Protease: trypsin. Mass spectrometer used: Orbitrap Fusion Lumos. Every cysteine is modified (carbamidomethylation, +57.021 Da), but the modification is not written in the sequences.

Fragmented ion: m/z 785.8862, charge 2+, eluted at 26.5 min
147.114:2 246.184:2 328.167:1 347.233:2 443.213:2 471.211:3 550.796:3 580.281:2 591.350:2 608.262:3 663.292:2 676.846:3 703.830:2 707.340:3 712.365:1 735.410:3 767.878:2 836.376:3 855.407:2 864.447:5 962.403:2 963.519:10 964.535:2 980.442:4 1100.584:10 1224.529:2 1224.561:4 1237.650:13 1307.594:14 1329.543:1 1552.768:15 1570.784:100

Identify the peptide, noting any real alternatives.
FADHHVEGSPFTVK
Estimated probability: 99%

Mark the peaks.
ion	m/z
prec+	1570.78
b12-H2O+	1307.59
y11+	1237.65
y10+	1100.58
y9+	963.52
y8+	864.45
b9+	980.44
b5+	608.26
b6+	707.34
b4+	471.21
b7+	836.38
y12++	676.85
y7+	735.41
y10++	550.80
b13-H2O++	703.83
b11+	1224.53
b12++	663.29
b9-H2O+	962.40
y2+	246.18
y5+	591.35
y3+	347.23
y1+	147.11
y13++	712.37

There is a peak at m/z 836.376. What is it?
Identity of m/z 836.376: b7+ - the first 7 residues (FADHHVE), charge 1+.

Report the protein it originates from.
Filamin-A (cher, Q9VEN1), residues 1684 to 1697; number of other genes with the same peptide: 2.